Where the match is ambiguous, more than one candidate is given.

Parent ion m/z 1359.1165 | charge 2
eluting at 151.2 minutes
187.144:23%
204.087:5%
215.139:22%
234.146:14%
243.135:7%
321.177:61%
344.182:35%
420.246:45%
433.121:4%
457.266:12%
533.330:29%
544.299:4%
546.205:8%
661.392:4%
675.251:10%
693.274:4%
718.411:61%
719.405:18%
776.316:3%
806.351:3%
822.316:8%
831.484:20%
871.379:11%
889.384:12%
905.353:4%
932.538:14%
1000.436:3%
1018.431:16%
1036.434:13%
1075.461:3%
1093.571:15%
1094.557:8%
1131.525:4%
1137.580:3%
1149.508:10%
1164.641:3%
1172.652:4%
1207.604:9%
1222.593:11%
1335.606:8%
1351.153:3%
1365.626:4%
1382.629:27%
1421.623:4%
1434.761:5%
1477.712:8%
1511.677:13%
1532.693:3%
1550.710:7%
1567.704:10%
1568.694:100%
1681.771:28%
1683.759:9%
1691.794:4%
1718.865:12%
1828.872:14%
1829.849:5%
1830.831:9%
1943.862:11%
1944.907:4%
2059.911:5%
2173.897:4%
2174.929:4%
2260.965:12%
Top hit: TIELSDDDFLGEC(cam)EC(cam)TLGQ(deam)IVSSK, 0.99
PTMs: carbamidomethylation on C13, carbamidomethylation on C15 and deamidation on Q19 | Formula: C113H181N27O46S2 | Precursor mass error: +3.3 ppm | Intensity explained: 68% | Precursor neutral mass: 2716.218 Da
Peak identities: 234.146 y2; 321.177 y3; 420.246 y4; 533.330 y5; 719.405 y7; 1093.571 y10; 1222.593 y11; 1382.629 y12; 1511.677 y13; 1568.694 y14; 1681.771 y15; 1828.872 y16; 1943.862 y17; 2173.897 y19; 2260.965 y20; 215.139 b2; 344.182 b3; 457.266 b4; 544.299 b5; 889.384 b8; 1036.434 b9; 1335.606 b12; 1365.626 y12-NH3; 871.379 b8-H2O; 1018.431 b9-H2O; 1131.525 b10-H2O; 187.144 a2; 243.135 int(IE); 433.121 int(SDDD)

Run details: The biological source of the sample is Homo sapiens. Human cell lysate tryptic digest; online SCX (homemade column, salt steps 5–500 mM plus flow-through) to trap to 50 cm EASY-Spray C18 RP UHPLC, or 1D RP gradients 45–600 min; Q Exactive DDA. Sample conditions: run type: fraction series; material: cell lysate tryptic digest; method: 2D SCX-RP UHPLC-MS/MS, long gradients; fraction: SCX 10 mM salt step. Proteolysis was carried out with trypsin. Fragment ions were generated by HCD.